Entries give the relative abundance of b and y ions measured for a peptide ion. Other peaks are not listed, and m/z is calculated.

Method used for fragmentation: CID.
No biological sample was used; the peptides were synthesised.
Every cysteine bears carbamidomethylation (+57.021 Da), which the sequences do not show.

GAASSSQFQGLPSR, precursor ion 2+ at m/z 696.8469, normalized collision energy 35
mz 200.1030, rel 1, label b3
mz 262.1510, rel 1, label y2
mz 287.1350, rel 1, label b4
mz 359.2037, rel 100, label y3
mz 374.1670, rel 1, label b5
mz 461.1991, rel 1, label b6
mz 466.7511, rel 1, label y8++
mz 472.2878, rel 7, label y4
mz 510.2671, rel 1, label y9++
mz 529.3093, rel 25, label y5
mz 589.2576, rel 4, label b7
mz 597.2991, rel 7, label y11++
mz 632.8177, rel 5, label y12++
mz 657.3679, rel 10, label y6
mz 668.3362, rel 1, label y13++
mz 736.3260, rel 5, label b8
mz 804.4363, rel 14, label y7
mz 864.3846, rel 13, label b9
mz 921.4061, rel 5, label b10
mz 932.4948, rel 6, label y8
mz 1019.5269, rel 10, label y9
mz 1034.4901, rel 81, label b11
mz 1106.5588, rel 5, label y10
mz 1131.5430, rel 1, label b12
mz 1193.5909, rel 1, label y11
mz 1218.5750, rel 2, label b13
mz 1264.6281, rel 1, label y12

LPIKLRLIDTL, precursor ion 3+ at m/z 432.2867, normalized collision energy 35
mz 132.1019, rel 4, label y1
mz 211.1441, rel 1, label b2
mz 233.1496, rel 5, label y2
mz 283.2072, rel 1, label b5++
mz 324.2282, rel 1, label b3
mz 348.1765, rel 2, label y3
mz 361.2578, rel 1, label b6++
mz 365.7265, rel 1, label y6++
mz 417.7998, rel 4, label b7++
mz 422.2686, rel 1, label y7++
mz 452.3231, rel 1, label b4
mz 461.2606, rel 1, label y4
mz 474.3419, rel 6, label b8++
mz 486.3160, rel 1, label y8++
mz 531.8553, rel 23, label b9++
mz 542.8581, rel 5, label y9++
mz 574.3447, rel 1, label y5
mz 582.3792, rel 100, label b10++
mz 591.3845, rel 38, label y10++
mz 730.4457, rel 1, label y6
mz 834.5923, rel 1, label b7
mz 843.5298, rel 1, label y7
mz 947.6765, rel 1, label b8

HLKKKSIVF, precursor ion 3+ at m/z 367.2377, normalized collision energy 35
mz 126.0788, rel 1, label b2++
mz 166.0863, rel 18, label y1
mz 190.1263, rel 1, label b3++
mz 251.1503, rel 3, label b2
mz 254.1737, rel 1, label b4++
mz 265.1547, rel 1, label y2
mz 297.1865, rel 1, label y5++
mz 318.2212, rel 1, label b5++
mz 361.2340, rel 7, label y6++
mz 378.2387, rel 1, label y3
mz 379.2452, rel 1, label b3
mz 418.2793, rel 5, label b7++
mz 425.2815, rel 1, label y7++
mz 465.2708, rel 1, label y4
mz 467.8135, rel 100, label b8++
mz 481.8235, rel 1, label y8++
mz 507.3402, rel 1, label b4
mz 593.3657, rel 1, label y5
mz 635.4351, rel 1, label b5
mz 721.4607, rel 1, label y6
mz 722.4672, rel 1, label b6
mz 835.5512, rel 1, label b7

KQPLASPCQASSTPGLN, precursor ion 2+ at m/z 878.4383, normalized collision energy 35
mz 246.1448, rel 1, label y2
mz 257.1608, rel 1, label b2
mz 303.1663, rel 1, label y3
mz 354.2136, rel 1, label b3
mz 400.2191, rel 50, label y4
mz 467.2976, rel 4, label b4
mz 501.2667, rel 6, label y5
mz 538.3348, rel 13, label b5
mz 584.7926, rel 1, label b11++
mz 588.2988, rel 1, label y6
mz 625.3668, rel 18, label b6
mz 628.3086, rel 1, label b12++
mz 675.3308, rel 4, label y7
mz 678.8325, rel 2, label b13++
mz 722.4196, rel 1, label b7
mz 727.3588, rel 1, label b14++
mz 746.3679, rel 4, label y8
mz 755.8696, rel 2, label b15++
mz 812.4116, rel 42, label b16++
mz 882.4502, rel 1, label b8
mz 1010.5088, rel 6, label b9
mz 1034.4572, rel 1, label y10
mz 1081.5459, rel 14, label b10
mz 1131.5099, rel 25, label y11
mz 1168.5779, rel 10, label b11
mz 1218.5419, rel 20, label y12
mz 1255.6100, rel 12, label b12
mz 1289.5791, rel 6, label y13
mz 1356.6576, rel 100, label b13
mz 1402.6631, rel 1, label y14
mz 1499.7158, rel 15, label y15
mz 1510.7318, rel 1, label b15
mz 1623.8159, rel 1, label b16
mz 1627.7744, rel 1, label y16

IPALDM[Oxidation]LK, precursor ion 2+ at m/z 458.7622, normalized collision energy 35
mz 147.1128, rel 1, label y1
mz 211.1441, rel 4, label b2
mz 260.1969, rel 1, label y2
mz 282.1812, rel 2, label b3
mz 353.6938, rel 1, label y6++
mz 395.2653, rel 1, label b4
mz 402.2202, rel 100, label y7++
mz 407.2323, rel 2, label y3
mz 510.2922, rel 2, label b5
mz 522.2592, rel 3, label y4
mz 635.3433, rel 4, label y5
mz 657.3276, rel 1, label b6
mz 706.3804, rel 19, label y6
mz 770.4117, rel 1, label b7
mz 803.4332, rel 11, label y7

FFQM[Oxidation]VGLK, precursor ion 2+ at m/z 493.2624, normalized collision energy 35
mz 147.1128, rel 1, label y1
mz 260.1969, rel 2, label y2
mz 282.1647, rel 1, label y5++
mz 295.1441, rel 23, label b2
mz 317.2183, rel 9, label y3
mz 346.1940, rel 5, label y6++
mz 416.2867, rel 7, label y4
mz 419.7282, rel 15, label y7++
mz 423.2027, rel 4, label b3
mz 563.3221, rel 17, label y5
mz 570.2381, rel 4, label b4
mz 669.3065, rel 6, label b5
mz 691.3807, rel 100, label y6
mz 726.3279, rel 2, label b6
mz 838.4492, rel 8, label y7
mz 839.4120, rel 11, label b7

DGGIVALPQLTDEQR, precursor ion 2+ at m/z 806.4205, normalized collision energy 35
mz 230.0771, rel 1, label b3
mz 303.1775, rel 1, label y2
mz 343.1612, rel 4, label b4
mz 432.2201, rel 1, label y3
mz 442.2296, rel 4, label b5
mz 445.2223, rel 1, label y7++
mz 493.7487, rel 3, label y8++
mz 513.2667, rel 12, label b6
mz 547.2471, rel 4, label y4
mz 550.2908, rel 1, label y9++
mz 585.8093, rel 1, label y10++
mz 626.3508, rel 30, label b7
mz 635.3435, rel 3, label y11++
mz 648.2947, rel 4, label y5
mz 691.8856, rel 1, label y12++
mz 720.3963, rel 1, label y13++
mz 723.4036, rel 1, label b8
mz 748.9070, rel 1, label y14++
mz 761.3788, rel 2, label y6
mz 851.4622, rel 1, label b9
mz 889.4374, rel 1, label y7
mz 964.5462, rel 3, label b10
mz 986.4902, rel 100, label y8
mz 1065.5939, rel 3, label b11
mz 1099.5742, rel 20, label y9
mz 1170.6113, rel 19, label y10
mz 1180.6208, rel 1, label b12
mz 1269.6797, rel 8, label y11
mz 1309.6635, rel 1, label b13
mz 1382.7638, rel 1, label y12
mz 1437.7220, rel 1, label b14

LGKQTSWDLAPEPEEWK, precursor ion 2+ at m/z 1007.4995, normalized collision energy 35
mz 299.2078, rel 1, label b3
mz 333.1921, rel 4, label y2
mz 427.2664, rel 5, label b4
mz 458.7298, rel 1, label b8++
mz 462.2347, rel 3, label y3
mz 493.2349, rel 1, label y8++
mz 515.2719, rel 1, label b9++
mz 528.3140, rel 3, label b5
mz 550.7904, rel 1, label b10++
mz 591.2773, rel 1, label y4
mz 599.3168, rel 1, label b11++
mz 607.2904, rel 1, label y10++
mz 615.3461, rel 4, label b6
mz 663.8381, rel 1, label b12++
mz 688.3301, rel 39, label y5
mz 700.3301, rel 1, label y11++
mz 712.3644, rel 1, label b13++
mz 743.8461, rel 1, label y12++
mz 776.8857, rel 1, label b14++
mz 794.3699, rel 1, label y13++
mz 801.4254, rel 12, label b7
mz 817.3727, rel 2, label y6
mz 841.4070, rel 2, label b15++
mz 858.3992, rel 1, label y14++
mz 914.4254, rel 100, label y7
mz 916.4523, rel 27, label b8
mz 922.4467, rel 13, label y15++
mz 934.4467, rel 3, label b16++
mz 950.9574, rel 4, label y16++
mz 985.4625, rel 50, label y8
mz 1029.5364, rel 18, label b9
mz 1098.5466, rel 31, label y9
mz 1100.5735, rel 62, label b10
mz 1197.6262, rel 2, label b11
mz 1213.5735, rel 24, label y10
mz 1326.6688, rel 27, label b12
mz 1399.6528, rel 15, label y11
mz 1423.7216, rel 1, label b13
mz 1486.6849, rel 12, label y12
mz 1552.7642, rel 6, label b14
mz 1587.7325, rel 12, label y13
mz 1681.8068, rel 10, label b15
mz 1715.7911, rel 4, label y14
mz 1867.8861, rel 1, label b16

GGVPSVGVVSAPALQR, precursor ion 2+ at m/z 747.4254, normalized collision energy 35
mz 214.1186, rel 1, label b3
mz 303.1775, rel 1, label y2
mz 311.1714, rel 1, label b4
mz 398.2034, rel 1, label b5
mz 416.2616, rel 1, label y3
mz 421.2481, rel 1, label y8++
mz 470.7823, rel 1, label y9++
mz 487.2987, rel 1, label y4
mz 497.2718, rel 7, label b6
mz 499.2931, rel 1, label y10++
mz 548.8273, rel 1, label y11++
mz 554.2933, rel 2, label b7
mz 584.3515, rel 30, label y5
mz 592.3433, rel 1, label y12++
mz 640.8697, rel 100, label y13++
mz 653.3617, rel 11, label b8
mz 655.3886, rel 18, label y6
mz 690.4039, rel 3, label y14++
mz 718.9146, rel 1, label y15++
mz 742.4206, rel 1, label y7
mz 752.4301, rel 5, label b9
mz 839.4622, rel 12, label b10
mz 841.4890, rel 29, label y8
mz 910.4993, rel 15, label b11
mz 940.5574, rel 6, label y9
mz 997.5789, rel 31, label y10
mz 1007.5520, rel 1, label b12
mz 1078.5891, rel 1, label b13
mz 1096.6473, rel 3, label y11
mz 1183.6793, rel 1, label y12
mz 1191.6732, rel 1, label b14
mz 1280.7321, rel 2, label y13
mz 1319.7318, rel 1, label b15

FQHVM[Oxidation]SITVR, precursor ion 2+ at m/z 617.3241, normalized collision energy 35
mz 175.1190, rel 1, label y1
mz 274.1874, rel 1, label y2
mz 276.1343, rel 6, label b2
mz 288.1792, rel 1, label y5++
mz 330.1521, rel 1, label b5++
mz 375.2350, rel 7, label y3
mz 411.2311, rel 1, label y7++
mz 413.1932, rel 14, label b3
mz 430.2102, rel 1, label b7++
mz 479.7606, rel 100, label y8++
mz 488.3191, rel 2, label y4
mz 512.2616, rel 10, label b4
mz 530.2682, rel 1, label b9++
mz 543.7899, rel 1, label y9++
mz 575.3511, rel 8, label y5
mz 659.2970, rel 6, label b5
mz 722.3865, rel 23, label y6
mz 746.3290, rel 1, label b6
mz 821.4550, rel 22, label y7
mz 859.4131, rel 4, label b7
mz 958.5139, rel 28, label y8
mz 960.4608, rel 1, label b8
mz 1059.5292, rel 2, label b9
mz 1086.5724, rel 1, label y9

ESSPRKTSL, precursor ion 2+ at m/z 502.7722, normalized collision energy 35
mz 217.0819, rel 3, label b2
mz 219.1339, rel 14, label y2
mz 224.6419, rel 1, label y4++
mz 279.1375, rel 1, label b5++
mz 304.1139, rel 1, label b3
mz 320.1816, rel 7, label y3
mz 343.1850, rel 2, label b6++
mz 351.2189, rel 25, label y6++
mz 393.7089, rel 14, label b7++
mz 394.7349, rel 57, label y7++
mz 401.1667, rel 1, label b4
mz 437.2249, rel 64, label b8++
mz 438.2509, rel 100, label y8++
mz 448.2766, rel 6, label y4
mz 557.2678, rel 4, label b5
mz 604.3777, rel 2, label y5
mz 685.3628, rel 17, label b6
mz 701.4304, rel 34, label y6
mz 786.4105, rel 6, label b7
mz 788.4625, rel 19, label y7
mz 873.4424, rel 4, label b8
mz 875.4945, rel 2, label y8

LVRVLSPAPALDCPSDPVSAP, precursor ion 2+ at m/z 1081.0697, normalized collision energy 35
mz 369.2609, rel 15, label b3
mz 373.2082, rel 4, label y4
mz 468.3293, rel 15, label b4
mz 470.2609, rel 27, label y5
mz 559.3582, rel 6, label b11++
mz 581.4133, rel 45, label b5
mz 585.2878, rel 6, label y6
mz 668.4454, rel 64, label b6
mz 672.3199, rel 11, label y7
mz 745.4134, rel 20, label b14++
mz 765.4981, rel 13, label b7
mz 769.3727, rel 38, label y8
mz 788.9294, rel 12, label b15++
mz 836.5353, rel 100, label b8
mz 846.4429, rel 25, label b16++
mz 894.9693, rel 29, label b17++
mz 929.4033, rel 97, label y9
mz 933.5880, rel 26, label b9
mz 944.5035, rel 83, label b18++
mz 974.9935, rel 27, label y19++
mz 988.0195, rel 100, label b19++
mz 1004.6251, rel 42, label b10
mz 1024.5277, rel 68, label y20++
mz 1044.4303, rel 51, label y10
mz 1117.7092, rel 39, label b11
mz 1157.5143, rel 19, label y11
mz 1228.5514, rel 7, label y12
mz 1232.7361, rel 64, label b12
mz 1325.6042, rel 75, label y13
mz 1392.7667, rel 55, label b13
mz 1396.6414, rel 9, label y14
mz 1489.8196, rel 13, label b14
mz 1493.6941, rel 53, label y15
mz 1576.8516, rel 13, label b15
mz 1580.7261, rel 47, label y16
mz 1691.8785, rel 81, label b16
mz 1693.8102, rel 5, label y17
mz 1788.9313, rel 5, label b17
mz 1792.8785, rel 7, label y18
mz 1887.9998, rel 5, label b18
mz 1975.0317, rel 1, label b19

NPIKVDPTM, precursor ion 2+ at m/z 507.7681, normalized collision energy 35
mz 150.0583, rel 16, label y1
mz 212.1030, rel 14, label b2
mz 227.1446, rel 1, label b4++
mz 251.1060, rel 10, label y2
mz 325.1870, rel 22, label b3
mz 334.1923, rel 1, label b6++
mz 345.6782, rel 1, label y6++
mz 348.1588, rel 56, label y3
mz 382.7187, rel 3, label b7++
mz 402.2202, rel 16, label y7++
mz 433.2425, rel 56, label b8++
mz 450.7466, rel 100, label y8++
mz 453.2820, rel 8, label b4
mz 463.1857, rel 20, label y4
mz 552.3504, rel 11, label b5
mz 562.2542, rel 13, label y5
mz 667.3774, rel 45, label b6
mz 690.3491, rel 46, label y6
mz 764.4301, rel 7, label b7
mz 803.4332, rel 33, label y7
mz 865.4778, rel 50, label b8
mz 900.4859, rel 2, label y8